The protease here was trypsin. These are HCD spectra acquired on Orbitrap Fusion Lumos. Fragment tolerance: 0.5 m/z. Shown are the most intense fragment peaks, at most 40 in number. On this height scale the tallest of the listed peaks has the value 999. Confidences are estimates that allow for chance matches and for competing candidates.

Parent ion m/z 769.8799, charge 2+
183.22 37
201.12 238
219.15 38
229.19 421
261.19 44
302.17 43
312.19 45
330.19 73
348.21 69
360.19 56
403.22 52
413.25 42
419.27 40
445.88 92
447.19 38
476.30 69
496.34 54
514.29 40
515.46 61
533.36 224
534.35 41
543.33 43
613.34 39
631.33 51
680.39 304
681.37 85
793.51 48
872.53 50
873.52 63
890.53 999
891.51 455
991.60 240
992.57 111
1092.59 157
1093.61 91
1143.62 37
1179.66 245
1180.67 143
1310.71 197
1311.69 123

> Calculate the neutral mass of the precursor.
1537.745 Da, calculated as (m/z − 1.00728) × 2.

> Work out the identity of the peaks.
a2 (201.12); b2 (229.19); y2 (261.19); y3-H2O (330.19); y3 (348.21); b3 (360.19); y9++ (445.88); b4 (447.19); y5 (476.30); y10++ (496.34); y6 (533.36); y6 iso1 (534.35); b6-H2O (631.33); y7 (680.39); y7 iso1 (681.37); y8 (793.51); y9-H2O (872.53); y9-NH3 (873.52); y9 (890.53); y9 iso1 (891.51); y10 (991.60); y10 iso1 (992.57); y11 (1092.59); y11 iso1 (1093.61); y12 (1179.66); y12 iso1 (1180.67); y13 (1310.71); y13 iso1 (1311.69)

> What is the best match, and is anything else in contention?
VEMSTTPIFGGASNK - confident

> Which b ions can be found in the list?
b2, b3 and b4.